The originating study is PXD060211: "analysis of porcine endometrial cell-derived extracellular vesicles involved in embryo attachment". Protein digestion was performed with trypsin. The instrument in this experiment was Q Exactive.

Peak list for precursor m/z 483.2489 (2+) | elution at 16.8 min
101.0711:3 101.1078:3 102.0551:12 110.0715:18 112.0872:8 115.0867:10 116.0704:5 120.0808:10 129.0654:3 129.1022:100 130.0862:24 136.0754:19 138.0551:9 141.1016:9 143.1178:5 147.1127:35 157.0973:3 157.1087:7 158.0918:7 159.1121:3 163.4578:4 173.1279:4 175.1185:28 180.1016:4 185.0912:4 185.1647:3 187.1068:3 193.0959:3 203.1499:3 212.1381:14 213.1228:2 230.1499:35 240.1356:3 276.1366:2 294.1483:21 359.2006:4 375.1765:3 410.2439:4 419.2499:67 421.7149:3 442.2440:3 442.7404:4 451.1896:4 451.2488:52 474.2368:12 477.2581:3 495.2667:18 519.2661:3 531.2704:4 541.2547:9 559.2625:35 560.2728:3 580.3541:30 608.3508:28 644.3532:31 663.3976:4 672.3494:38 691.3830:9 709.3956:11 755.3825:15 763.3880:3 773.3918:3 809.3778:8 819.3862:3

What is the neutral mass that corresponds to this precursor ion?
964.483 Da; that is (m/z − 1.00728) times 2.

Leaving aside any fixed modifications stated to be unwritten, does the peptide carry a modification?
Modified: yes (oxidation on M2 and oxidation on M7).

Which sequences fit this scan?
RM(+15.99)APSIM(+15.99)K (prob. 0.99)

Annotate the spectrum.
imm. K 101.11; imm. R-NH3 112.09; y1-H2O 129.10; y1-NH3 130.09; y1 147.11; y2-CH4SO 230.15; y2-H2O 276.14; y2 294.15; b3 375.18; parent-CH4SO++ 451.25; parent-H2O++ 474.24; b5-CH4SO 495.27; a5 531.27; b5-H2O 541.25; b5 559.26; b6-CH4SO 608.35; a6 644.35; b6 672.35; b7-CH4SO 755.38; y7 809.38; b7 819.39

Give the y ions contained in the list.
y1, y2 and y7.

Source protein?
Syndecan binding protein (SDCBP, A0A8D1PT18), residues 344 to 351.

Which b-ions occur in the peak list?
b3, b5, b6 and b7.